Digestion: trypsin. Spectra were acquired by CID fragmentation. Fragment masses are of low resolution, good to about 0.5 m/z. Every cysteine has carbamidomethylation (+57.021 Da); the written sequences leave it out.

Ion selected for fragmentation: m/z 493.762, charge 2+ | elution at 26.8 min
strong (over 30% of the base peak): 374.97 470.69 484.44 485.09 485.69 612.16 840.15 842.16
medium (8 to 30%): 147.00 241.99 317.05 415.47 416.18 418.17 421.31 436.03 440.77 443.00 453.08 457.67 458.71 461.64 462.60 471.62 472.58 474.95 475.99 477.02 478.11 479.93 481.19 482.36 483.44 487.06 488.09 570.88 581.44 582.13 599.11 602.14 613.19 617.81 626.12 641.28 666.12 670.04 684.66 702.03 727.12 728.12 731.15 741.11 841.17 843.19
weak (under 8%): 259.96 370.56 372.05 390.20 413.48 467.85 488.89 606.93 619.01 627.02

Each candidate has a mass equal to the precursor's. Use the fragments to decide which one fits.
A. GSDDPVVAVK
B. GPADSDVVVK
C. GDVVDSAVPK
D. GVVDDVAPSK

Option A. Compare the matched b and y ions: 14 for A, 3 for B, 2 for C and 4 for D.

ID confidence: high
What each peak is: 147.00 y1, 241.99 b3-H2O, 259.96 b3, 317.05 y3, 374.97 b4, 416.18 y4, 484.44 p-H2O²⁺, 570.88 b6, 612.16 y6, 613.19 y6 M+1, 670.04 b7, 727.12 y7, 741.11 b8, 840.15 b9, 841.17 b9 M+1, 842.16 y8, 843.19 y8 M+1